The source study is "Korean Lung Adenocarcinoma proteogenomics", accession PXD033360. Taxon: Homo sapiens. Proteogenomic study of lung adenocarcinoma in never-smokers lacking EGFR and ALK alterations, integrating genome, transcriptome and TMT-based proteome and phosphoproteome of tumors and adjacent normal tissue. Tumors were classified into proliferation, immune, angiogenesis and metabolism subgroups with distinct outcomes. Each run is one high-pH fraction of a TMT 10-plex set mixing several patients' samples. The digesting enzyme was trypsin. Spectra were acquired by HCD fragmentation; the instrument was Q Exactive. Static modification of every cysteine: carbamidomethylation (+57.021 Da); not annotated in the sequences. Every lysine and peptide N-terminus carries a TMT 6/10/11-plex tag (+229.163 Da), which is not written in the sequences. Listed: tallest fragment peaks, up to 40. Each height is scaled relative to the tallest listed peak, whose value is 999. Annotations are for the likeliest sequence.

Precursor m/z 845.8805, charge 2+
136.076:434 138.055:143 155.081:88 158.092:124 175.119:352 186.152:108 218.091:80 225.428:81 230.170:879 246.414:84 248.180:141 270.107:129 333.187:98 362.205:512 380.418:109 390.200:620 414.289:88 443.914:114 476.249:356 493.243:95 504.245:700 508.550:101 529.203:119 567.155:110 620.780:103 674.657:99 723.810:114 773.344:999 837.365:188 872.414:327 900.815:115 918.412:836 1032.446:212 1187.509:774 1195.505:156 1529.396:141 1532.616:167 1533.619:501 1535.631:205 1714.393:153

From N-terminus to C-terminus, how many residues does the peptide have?
It has 12 residues.

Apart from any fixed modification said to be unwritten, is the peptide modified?
The answer is no.

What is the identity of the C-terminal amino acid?
That is arginine (R).

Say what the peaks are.
y1+ 175.119, y3+ 333.187, y7+ 918.412, y10+ 1187.509, b1+ 390.200, b2+ 504.245, b5+ 773.344, b6+ 872.414, b7+ 1032.446, b8+ 1195.505, y1-NH3+ 158.092, a1+ 362.205, a2+ 476.249, prec-NH3++ 837.365, internal PG 155.081, internal PGD 270.107, internal PGDVC 529.203, imm Y 136.076, cleaved tag 230.170

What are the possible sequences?
CNPGDVCYYASR (99%)

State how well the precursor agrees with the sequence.
From the calculated m/z, 845.8794, an error of +1.3 ppm follows.

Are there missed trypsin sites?
There are none.

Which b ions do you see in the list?
b1, b2, b5, b6, b7 and b8.